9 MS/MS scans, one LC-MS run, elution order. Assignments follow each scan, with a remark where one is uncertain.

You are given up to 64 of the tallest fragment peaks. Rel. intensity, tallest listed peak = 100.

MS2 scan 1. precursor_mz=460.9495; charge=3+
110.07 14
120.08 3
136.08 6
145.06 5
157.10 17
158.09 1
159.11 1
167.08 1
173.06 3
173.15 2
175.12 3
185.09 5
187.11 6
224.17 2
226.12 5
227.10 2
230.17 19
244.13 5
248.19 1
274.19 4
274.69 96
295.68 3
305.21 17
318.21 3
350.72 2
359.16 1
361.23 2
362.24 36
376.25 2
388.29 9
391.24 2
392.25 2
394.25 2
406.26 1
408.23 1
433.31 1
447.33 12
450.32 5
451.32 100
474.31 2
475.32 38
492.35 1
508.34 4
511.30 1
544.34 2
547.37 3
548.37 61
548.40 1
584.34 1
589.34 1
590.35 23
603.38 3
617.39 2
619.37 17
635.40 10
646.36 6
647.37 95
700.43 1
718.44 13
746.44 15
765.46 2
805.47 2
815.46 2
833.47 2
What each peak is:
- y2^2, 274.69
- tag ion, 305.21
- y1-H2O, 433.31
- y1, 451.32
- y2, 548.37
- b3, 619.37
- b4-H2O, 700.43
- b4, 718.44
- a5, 805.47
- b5-H2O, 815.46
- b5, 833.47
ID: (tmtpro)-NSIVDPK(tmtpro), probability 25%

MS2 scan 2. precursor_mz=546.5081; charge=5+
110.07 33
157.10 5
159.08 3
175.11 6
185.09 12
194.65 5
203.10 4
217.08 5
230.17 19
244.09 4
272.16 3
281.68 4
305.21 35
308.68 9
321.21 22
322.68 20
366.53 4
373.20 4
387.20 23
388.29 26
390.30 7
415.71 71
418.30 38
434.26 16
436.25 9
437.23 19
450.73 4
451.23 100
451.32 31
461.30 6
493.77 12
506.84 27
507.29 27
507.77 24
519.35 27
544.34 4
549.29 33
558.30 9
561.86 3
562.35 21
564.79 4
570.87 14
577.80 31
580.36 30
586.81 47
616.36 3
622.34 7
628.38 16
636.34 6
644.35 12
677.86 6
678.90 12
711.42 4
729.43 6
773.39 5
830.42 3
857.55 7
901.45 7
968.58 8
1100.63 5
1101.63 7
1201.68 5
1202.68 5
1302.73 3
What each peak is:
- imm H, 110.07
- internal-GV, 157.10
- internal-TG, 159.08
- internal-TT-CO, 175.11
- internal-TT-H2O, 185.09
- internal-TT, 203.10
- internal-TD, 217.08
- internal-DQ, 244.09
- internal-LTG, 272.16
- y2-H2O^2, 281.68
- tag ion, 305.21
- b3^2, 322.68
- b4^2, 387.20
- b5^2, 415.71
- b1, 436.25
- b6^2, 451.23
- y1, 451.32
- y3^2, 506.84
- b2, 507.29
- b7^2, 507.77
- b8-H2O^2, 549.29
- b8^2, 558.30
- y4-H2O^2, 561.86
- y2-H2O, 562.35
- y4^2, 570.87
- b9-H2O^2, 577.80
- y2, 580.36
- b9^2, 586.81
- a3, 616.36
- y5^2, 628.38
- b10^2, 636.34
- b3, 644.35
- b11-H2O^2, 677.86
- y6^2, 678.90
- y7^2, 729.43
- b4, 773.39
- b5, 830.42
- b6, 901.45
ID: (tmtpro)-MAHEGALTGVTTDQK(tmtpro)EK(tmtpro), probability 99%

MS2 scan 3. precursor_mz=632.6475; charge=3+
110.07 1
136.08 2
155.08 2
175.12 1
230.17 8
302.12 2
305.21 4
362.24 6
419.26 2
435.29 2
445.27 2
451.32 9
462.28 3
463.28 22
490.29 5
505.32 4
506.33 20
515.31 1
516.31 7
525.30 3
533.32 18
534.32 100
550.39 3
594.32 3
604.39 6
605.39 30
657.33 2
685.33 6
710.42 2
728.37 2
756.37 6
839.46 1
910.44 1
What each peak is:
- imm Y, 136.08
- tag ion, 305.21
- b1, 362.24
- y1, 451.32
- b2, 525.30
- y2, 550.39
- a3, 657.33
- b3, 685.33
- y3, 710.42
- a4, 728.37
- b4, 756.37
- y4, 839.46
- b6, 910.44
ID: (tmtpro)-GYC(cam)APGM(ox)EC(cam)VK(tmtpro), probability 90%

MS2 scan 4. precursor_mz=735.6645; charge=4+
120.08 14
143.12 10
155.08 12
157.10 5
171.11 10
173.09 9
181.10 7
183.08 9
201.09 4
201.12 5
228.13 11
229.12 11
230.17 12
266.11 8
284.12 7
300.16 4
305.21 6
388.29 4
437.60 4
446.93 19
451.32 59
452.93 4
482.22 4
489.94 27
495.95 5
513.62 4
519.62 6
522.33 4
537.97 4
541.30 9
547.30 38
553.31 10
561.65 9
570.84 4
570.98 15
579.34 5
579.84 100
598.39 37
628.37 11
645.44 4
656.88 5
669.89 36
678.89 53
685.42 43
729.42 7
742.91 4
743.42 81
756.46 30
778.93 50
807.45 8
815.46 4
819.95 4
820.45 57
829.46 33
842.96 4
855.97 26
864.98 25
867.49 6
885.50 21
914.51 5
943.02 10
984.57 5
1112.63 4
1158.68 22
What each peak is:
- imm F, 120.08
- internal-AV-CO, 143.12
- internal-AT-H2O, 155.08
- internal-VG, 157.10
- internal-AV, 171.11
- internal-AT, 173.09
- internal-EA-H2O, 183.08
- internal-EA, 201.09
- internal-VE-CO, 201.12
- internal-AVG, 228.13
- internal-VE, 229.12
- internal-AVE, 300.16
- tag ion, 305.21
- y1, 451.32
- b7^2, 522.33
- b8-H2O^2, 570.84
- b8^2, 579.84
- y2, 598.39
- b9^2, 628.37
- b3, 645.44
- b10-H2O^2, 669.89
- b10^2, 678.89
- y3, 685.42
- b11^2, 743.42
- y4, 756.46
- b12^2, 778.93
- b13-H2O^2, 820.45
- b13^2, 829.46
- y14^2, 842.96
- b14-H2O^2, 855.97
- b14^2, 864.98
- y5-H2O, 867.49
- y5, 885.50
- b15^2, 914.51
- b16^2, 943.02
- y6, 984.57
- y8, 1112.63
- b8, 1158.68
ID: (tmtpro)-RLAPITSDPTEATAVGAVEASFK(tmtpro), probability 99%

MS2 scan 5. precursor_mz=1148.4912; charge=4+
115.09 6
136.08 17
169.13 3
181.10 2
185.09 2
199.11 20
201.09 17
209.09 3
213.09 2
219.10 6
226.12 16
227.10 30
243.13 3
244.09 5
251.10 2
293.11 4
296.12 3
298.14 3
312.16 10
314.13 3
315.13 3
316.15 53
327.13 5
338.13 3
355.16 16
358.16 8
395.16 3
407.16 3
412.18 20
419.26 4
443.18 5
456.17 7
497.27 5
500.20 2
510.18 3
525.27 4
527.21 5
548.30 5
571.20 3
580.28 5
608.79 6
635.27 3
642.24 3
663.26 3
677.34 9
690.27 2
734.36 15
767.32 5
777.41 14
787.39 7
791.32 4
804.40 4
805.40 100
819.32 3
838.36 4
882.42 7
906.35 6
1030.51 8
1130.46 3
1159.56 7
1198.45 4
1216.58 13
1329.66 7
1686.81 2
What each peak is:
- imm Y, 136.08
- internal-PS, 185.09
- internal-EP-CO, 199.11
- y2-H2O, 201.09
- internal-EP-H2O, 209.09
- internal-DP, 213.09
- y2, 219.10
- internal-PQ, 226.12
- internal-EP, 227.10
- internal-LE, 243.13
- internal-NE, 244.09
- internal-YE, 293.11
- internal-PSE-H2O, 296.12
- y3-H2O, 298.14
- internal-PVD, 312.16
- internal-PSE, 314.13
- internal-QEG, 315.13
- y3, 316.15
- internal-PDN, 327.13
- internal-PQE, 355.16
- internal-LED, 358.16
- internal-YQD, 407.16
- internal-PQEG, 412.18
- b1, 419.26
- internal-PSEE, 443.18
- internal-PDNE, 456.17
- internal-PSEEG, 500.20
- internal-PQEGI, 525.27
- internal-PDNEA, 527.21
- b2, 548.30
- internal-PSEEGY, 663.26
- b3, 677.34
- internal-PDNEAY, 690.27
- b4, 734.36
- a5, 777.41
- b5-H2O, 787.39
- b5, 805.40
- b7, 1030.51
- b8, 1159.56
- b9, 1216.58
- b10, 1329.66
- b13, 1686.81
ID: (tmtpro)-NEEGAPQEGILEDMPVDPDNEAYEMPSEEGYQDYEPEA, probability 90%

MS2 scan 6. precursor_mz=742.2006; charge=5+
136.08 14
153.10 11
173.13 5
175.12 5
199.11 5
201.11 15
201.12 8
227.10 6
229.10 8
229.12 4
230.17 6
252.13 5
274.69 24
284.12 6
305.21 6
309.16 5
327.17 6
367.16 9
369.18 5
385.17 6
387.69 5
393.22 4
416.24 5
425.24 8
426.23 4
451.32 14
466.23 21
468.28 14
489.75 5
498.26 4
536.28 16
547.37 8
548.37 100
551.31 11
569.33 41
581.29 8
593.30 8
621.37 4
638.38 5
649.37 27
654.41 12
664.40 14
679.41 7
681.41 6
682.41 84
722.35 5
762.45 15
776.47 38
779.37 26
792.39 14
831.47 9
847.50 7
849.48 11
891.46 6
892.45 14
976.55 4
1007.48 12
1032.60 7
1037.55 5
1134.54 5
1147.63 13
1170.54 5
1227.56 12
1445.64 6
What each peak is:
- imm Y, 136.08
- internal-SL-CO, 173.13
- internal-PT, 199.11
- internal-PM-CO, 201.11
- internal-SL, 201.12
- internal-PE, 227.10
- internal-PM, 229.10
- internal-VE, 229.12
- internal-PPG, 252.13
- y2^2, 274.69
- internal-PEG, 284.12
- tag ion, 305.21
- internal-PTQ-H2O, 309.16
- internal-PTQ, 327.17
- internal-PGVD, 369.18
- internal-PEGT, 385.17
- internal-PTQV, 426.23
- y1, 451.32
- internal-PPGVD, 466.23
- b1, 468.28
- internal-PEGTL, 498.26
- y2, 548.37
- b2-H2O, 551.31
- b2, 569.33
- a3, 654.41
- b3-H2O, 664.40
- y3, 679.41
- b3, 682.41
- y4, 776.47
- y5, 847.50
- y6, 976.55
- b7, 1032.60
- b8, 1147.63
ID: (tmtpro)-YTLPPGVDPTQVSSSLSPEGTLTVEAPMPK(tmtpro), probability 90%

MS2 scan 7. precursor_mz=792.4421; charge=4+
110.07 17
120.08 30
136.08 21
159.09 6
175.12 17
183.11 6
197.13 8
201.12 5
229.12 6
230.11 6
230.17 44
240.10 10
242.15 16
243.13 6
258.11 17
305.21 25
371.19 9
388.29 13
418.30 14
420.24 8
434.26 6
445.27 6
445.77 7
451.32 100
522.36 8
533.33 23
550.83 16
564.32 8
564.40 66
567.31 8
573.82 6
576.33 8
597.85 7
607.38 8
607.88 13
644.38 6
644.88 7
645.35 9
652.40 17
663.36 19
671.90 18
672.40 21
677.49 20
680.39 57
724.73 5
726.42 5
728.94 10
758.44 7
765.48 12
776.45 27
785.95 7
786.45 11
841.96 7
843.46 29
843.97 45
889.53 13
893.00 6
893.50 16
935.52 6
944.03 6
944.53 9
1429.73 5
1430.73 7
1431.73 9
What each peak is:
- imm Y, 136.08
- internal-AAS, 230.11
- tag ion, 305.21
- internal-LQE, 371.19
- b1, 434.26
- y1, 451.32
- b3, 576.33
- y6^2, 644.38
- y6^2 iso1, 644.88
- b4-H2O, 645.35
- b4, 663.36
- b5-H2O, 758.44
- b5, 776.45
- b6, 889.53
ID: (tmtpro)-EAASILQELQVETYGSMEK(tmtpro)K(tmtpro), probability 90%

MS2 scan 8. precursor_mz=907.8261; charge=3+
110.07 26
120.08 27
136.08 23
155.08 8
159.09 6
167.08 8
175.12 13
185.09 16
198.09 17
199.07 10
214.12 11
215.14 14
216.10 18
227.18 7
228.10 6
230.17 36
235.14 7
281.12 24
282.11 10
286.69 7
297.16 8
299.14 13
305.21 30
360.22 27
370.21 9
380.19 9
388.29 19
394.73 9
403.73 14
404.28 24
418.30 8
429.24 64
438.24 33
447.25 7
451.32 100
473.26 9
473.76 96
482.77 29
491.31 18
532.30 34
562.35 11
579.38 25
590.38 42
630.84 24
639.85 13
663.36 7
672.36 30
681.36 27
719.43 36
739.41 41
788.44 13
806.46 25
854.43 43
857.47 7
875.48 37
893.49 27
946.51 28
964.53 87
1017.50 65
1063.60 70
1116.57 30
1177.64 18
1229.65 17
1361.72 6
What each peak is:
- imm Y, 136.08
- internal-NT-H2O, 198.09
- internal-VN, 214.12
- internal-TL, 215.14
- internal-NT, 216.10
- internal-LI, 227.18
- tag ion, 305.21
- y3^2, 370.21
- b1, 404.28
- y1, 451.32
- b2, 491.31
- y2-NH3, 562.35
- y2, 579.38
- b3, 590.38
- y8-NH3^2, 663.36
- b4, 719.43
- y3, 739.41
- b5-H2O, 788.44
- b5, 806.46
- y4, 854.43
- b6-H2O, 875.48
- b6, 893.49
- b7-H2O, 946.51
- b7, 964.53
- y5, 1017.50
- b8, 1063.60
- y6, 1116.57
- b9, 1177.64
- y7, 1229.65
- b11-H2O, 1361.72
ID: (tmtpro)-VSVESSAVNTTLIVYDC(cam)QK(tmtpro), probability 99%

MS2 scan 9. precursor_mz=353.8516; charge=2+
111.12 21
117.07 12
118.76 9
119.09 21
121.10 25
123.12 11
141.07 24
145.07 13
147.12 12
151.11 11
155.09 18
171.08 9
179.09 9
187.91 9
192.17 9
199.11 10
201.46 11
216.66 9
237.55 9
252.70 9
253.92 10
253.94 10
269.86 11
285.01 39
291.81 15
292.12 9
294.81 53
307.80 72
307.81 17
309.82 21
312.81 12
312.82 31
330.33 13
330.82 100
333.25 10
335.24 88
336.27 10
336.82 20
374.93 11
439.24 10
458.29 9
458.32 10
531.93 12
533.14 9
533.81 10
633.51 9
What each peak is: none made
ID: no confident match

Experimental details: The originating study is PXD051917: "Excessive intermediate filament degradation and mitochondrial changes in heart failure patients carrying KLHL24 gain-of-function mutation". Organism(s): Homo sapiens. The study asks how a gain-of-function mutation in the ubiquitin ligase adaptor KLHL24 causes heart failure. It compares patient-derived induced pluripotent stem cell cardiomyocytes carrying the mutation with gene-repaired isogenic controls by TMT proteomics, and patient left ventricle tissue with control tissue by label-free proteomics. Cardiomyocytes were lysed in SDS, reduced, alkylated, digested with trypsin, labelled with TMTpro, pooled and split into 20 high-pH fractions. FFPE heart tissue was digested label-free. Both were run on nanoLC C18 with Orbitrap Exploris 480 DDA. Digestion protease: trypsin. For these measurements the instrument was Orbitrap Exploris 480 and fragmentation was done by HCD.